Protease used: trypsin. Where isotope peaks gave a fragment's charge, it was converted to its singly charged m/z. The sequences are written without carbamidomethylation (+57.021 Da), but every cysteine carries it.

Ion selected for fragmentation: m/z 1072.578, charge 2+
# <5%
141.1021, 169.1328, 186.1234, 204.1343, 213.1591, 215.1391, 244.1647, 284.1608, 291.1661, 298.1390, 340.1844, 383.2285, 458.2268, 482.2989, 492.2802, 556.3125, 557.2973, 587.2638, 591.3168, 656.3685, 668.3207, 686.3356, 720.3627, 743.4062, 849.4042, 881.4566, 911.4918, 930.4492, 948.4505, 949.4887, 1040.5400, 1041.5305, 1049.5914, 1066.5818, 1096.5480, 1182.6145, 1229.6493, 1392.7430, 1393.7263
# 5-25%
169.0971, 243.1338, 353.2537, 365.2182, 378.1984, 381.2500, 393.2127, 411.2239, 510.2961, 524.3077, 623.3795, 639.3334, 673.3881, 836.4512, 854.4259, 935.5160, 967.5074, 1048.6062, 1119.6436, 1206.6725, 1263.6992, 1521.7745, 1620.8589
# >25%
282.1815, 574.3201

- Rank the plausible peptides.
  IEPALVEEGSALVYVPVSSGK (near certain)

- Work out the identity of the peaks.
  y_6 at 574.3201 | internal PAL at 282.1815 | y_8 at 836.4512 | y_7 at 673.3881 | internal PA at 169.0971 | y_4 at 378.1984 | y_13 at 1263.6992 | y_9 at 935.5160 | internal PALV at 381.2500 | y_15 at 1521.7745 | y_16 at 1620.8589 | b_4 at 411.2239 | internal PALVE at 510.2961 | y_10 at 1048.6062 | b_2 at 243.1338 | b_5 at 524.3077 | y_12 at 1206.6725 | y_11 at 1119.6436 | b_6 at 623.3795 | b_4-H2O at 393.2127 | internal PALVEE at 639.3334 | y_3 at 291.1661 | y_14 at 1392.7430 | internal EPA at 298.1390 | a_2 at 215.1391 | internal PA-CO at 141.1021 | internal PVS at 284.1608 | y_7-NH3 at 656.3685 | y_6-H2O at 556.3125 | internal LV at 213.1591 | b_11 at 1096.5480 | b_8 at 881.4566 | y_2-H2O at 186.1234 | a_4 at 383.2285 | y_2 at 204.1343 | b_3 at 340.1844 | y_6-NH3 at 557.2973